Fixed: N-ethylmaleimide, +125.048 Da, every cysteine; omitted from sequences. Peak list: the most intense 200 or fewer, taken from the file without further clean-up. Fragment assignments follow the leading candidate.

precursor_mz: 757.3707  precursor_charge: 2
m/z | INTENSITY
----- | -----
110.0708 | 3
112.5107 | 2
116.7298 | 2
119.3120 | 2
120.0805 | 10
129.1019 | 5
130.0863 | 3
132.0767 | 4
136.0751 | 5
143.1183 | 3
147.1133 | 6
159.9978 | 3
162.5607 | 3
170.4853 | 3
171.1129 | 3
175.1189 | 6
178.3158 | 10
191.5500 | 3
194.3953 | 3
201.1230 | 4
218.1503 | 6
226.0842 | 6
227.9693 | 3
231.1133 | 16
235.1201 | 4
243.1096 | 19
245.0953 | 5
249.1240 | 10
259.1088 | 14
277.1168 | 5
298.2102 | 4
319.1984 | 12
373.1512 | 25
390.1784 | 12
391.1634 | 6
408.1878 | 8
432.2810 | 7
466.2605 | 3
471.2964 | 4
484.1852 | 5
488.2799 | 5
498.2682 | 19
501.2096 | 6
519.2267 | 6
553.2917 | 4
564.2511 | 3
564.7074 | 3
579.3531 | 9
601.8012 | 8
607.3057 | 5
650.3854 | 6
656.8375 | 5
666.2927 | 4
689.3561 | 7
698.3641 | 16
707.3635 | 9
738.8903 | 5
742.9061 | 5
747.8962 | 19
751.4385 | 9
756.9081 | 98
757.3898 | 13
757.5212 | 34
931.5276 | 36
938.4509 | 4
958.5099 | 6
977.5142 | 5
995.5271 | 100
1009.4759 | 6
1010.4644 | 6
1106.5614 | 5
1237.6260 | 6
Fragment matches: 147.11 (y1 +K), 218.15 (y2 +A), 319.20 (y3 +T), 432.28 (y4 +L), 579.35 (y5 +F), 650.39 (y6 +A), 751.44 (y7 +T), 995.53 (y9 +PM[Oxidation]), 498.27 (y9^2+), 1237.63 (y11 +NQ), 277.12 (b2 +EF), 391.16 (b3 +N), 519.23 (b4 +Q), 129.10 (y1-H2O), 130.09 (y1-NH3), 201.12 (y2-NH3), 931.53 (y9-CH4SO), 977.51 (y9-H2O), 1106.56 (y10-NH3), 553.29 (y10-H2O^2+), 259.11 (b2-H2O), 373.15 (b3-H2O), 501.21 (b4-H2O), 249.12 (a2), 243.11 (int NQ), 245.10 (int PM[Oxidation]), 390.18 (int FNQ), 564.25 (int PM[Oxidation]TAF), 120.08 (imm. F)
Peptide call: EFNQPM[Oxidation]TAFLTAK
Confidence: almost certain
Mods: oxidation on M6
Formula: C68H104N16O21S
Mass error: -0.9 ppm
Intensity explained: 50%
Precursor neutral mass: 1512.727 Da
Order not shown by the fragments: E1-F2, P5-M6

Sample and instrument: The study covers Yarrowia lipolytica and Rhodotorula toruloides. Protease: trypsin. MS2 fragmentation method: HCD.